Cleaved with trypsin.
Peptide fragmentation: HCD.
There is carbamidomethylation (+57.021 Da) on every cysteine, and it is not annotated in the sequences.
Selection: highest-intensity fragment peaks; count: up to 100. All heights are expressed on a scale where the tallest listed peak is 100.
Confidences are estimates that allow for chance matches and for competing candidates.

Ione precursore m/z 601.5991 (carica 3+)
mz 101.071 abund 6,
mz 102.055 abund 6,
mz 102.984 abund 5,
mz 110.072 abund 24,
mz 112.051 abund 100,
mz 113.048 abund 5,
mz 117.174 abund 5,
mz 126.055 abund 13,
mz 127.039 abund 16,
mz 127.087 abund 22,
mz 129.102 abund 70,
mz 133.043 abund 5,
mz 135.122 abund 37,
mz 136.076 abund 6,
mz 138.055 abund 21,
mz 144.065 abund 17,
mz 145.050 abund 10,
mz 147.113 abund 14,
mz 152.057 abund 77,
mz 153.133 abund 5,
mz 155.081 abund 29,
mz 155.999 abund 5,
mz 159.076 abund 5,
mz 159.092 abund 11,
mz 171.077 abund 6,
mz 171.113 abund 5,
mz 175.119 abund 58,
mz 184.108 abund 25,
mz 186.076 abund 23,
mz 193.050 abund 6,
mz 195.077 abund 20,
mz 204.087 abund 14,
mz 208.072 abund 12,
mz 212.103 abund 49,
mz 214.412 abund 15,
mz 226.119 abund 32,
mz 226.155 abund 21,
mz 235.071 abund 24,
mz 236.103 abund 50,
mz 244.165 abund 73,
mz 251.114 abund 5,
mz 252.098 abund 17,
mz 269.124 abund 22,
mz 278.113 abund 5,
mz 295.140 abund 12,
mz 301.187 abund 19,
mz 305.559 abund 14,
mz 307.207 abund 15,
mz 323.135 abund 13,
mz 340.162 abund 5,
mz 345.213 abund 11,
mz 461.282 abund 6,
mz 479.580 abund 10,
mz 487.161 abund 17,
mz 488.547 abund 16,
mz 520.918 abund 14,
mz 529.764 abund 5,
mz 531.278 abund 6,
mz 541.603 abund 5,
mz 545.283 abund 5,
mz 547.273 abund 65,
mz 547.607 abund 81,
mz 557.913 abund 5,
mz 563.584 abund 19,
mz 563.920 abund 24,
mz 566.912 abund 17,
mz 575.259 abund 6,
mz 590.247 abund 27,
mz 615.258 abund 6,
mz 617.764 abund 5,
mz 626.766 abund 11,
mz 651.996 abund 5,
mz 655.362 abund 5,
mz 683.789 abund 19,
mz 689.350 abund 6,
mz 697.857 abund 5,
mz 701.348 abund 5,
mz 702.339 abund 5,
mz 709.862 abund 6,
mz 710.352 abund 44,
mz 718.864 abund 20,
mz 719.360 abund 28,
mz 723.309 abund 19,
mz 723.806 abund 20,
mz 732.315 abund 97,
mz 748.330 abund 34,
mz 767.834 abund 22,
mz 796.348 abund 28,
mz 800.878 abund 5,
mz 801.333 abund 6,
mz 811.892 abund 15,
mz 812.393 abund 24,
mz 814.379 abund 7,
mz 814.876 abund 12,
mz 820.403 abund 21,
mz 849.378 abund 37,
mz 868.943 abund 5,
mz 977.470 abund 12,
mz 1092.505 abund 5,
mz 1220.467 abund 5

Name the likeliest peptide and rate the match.
NPGAPNCDKTGCGETPK
Reliability: 99%

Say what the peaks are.
147.113 = y1 | 244.165 = y2 | 345.213 = y3 | 531.278 = y5 | 748.330 = y7 | 849.378 = y8 | 977.470 = y9 | 1092.505 = y10 | 626.766 = y11++ | 683.789 = y12++ | 732.315 = y13++ | 767.834 = y14++ | 796.348 = y15++ | 563.584 = y16+++ | 212.103 = b2 | 269.124 = b3 | 340.162 = b4 | 129.102 = y1-H2O | 226.155 = y2-H2O | 617.764 = y11-H2O++ | 723.309 = y13-H2O++ | 723.806 = y13-NH3++ | 195.077 = b2-NH3 | 251.114 = b3-H2O | 252.098 = b3-NH3 | 323.135 = b4-NH3 | 184.108 = a2 | 226.119 = int PGA | 487.161 = int PNCD | 615.258 = int PNCDK | 102.055 = imm(E) | 133.043 = imm(C(cam)) | 563.920 = y16+++ iso1